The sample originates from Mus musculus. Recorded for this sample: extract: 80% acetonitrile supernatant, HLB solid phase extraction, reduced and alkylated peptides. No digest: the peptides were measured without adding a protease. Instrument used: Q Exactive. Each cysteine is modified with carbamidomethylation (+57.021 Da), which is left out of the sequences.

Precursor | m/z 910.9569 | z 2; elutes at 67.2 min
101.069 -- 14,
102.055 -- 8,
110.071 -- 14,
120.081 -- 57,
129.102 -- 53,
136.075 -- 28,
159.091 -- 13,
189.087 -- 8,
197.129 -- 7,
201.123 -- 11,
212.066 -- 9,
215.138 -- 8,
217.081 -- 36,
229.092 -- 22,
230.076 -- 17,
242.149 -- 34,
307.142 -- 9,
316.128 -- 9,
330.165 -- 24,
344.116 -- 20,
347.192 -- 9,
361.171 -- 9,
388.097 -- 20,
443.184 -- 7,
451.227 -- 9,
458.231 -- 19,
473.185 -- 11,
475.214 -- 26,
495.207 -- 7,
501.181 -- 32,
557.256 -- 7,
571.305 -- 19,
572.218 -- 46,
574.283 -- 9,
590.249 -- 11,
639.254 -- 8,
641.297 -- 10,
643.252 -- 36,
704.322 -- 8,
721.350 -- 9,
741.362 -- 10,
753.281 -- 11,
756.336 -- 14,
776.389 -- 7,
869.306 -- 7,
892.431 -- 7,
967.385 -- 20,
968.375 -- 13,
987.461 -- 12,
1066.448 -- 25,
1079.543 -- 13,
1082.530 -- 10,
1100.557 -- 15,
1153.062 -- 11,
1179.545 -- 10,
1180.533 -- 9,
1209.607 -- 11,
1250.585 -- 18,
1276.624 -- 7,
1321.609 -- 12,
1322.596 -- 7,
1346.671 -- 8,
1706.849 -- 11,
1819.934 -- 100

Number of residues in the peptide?
17 residues.

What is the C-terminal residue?
L/I, that is, leucine or isoleucine.

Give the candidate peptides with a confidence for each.
SELQLSTGNGLFVNNDL, firm, 99%

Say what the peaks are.
y3 361.171; y4 475.214; y5 574.283; y6 721.350; y12 1250.585; b2 217.081; b3 330.165; b5 571.305; b10 987.461; b11 1100.557; y5-17 557.256; y6-17 704.322; b11-18 1082.530; a2 189.087; GNG internal 229.092; NND internal 344.116; VNND internal 443.184; imm. Q 101.069; imm. E 102.055; imm. F 120.081

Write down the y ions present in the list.
y3, y4, y5, y6 and y12.

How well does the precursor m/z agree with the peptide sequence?
Calc. m/z 910.9549, error +2.2 ppm.

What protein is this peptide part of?
Alpha-1-antitrypsin 1-1 (Serpina1a, P07758), residues 126 to 142 (shared; other genes: 4).

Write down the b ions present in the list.
b2, b3, b5, b10 and b11.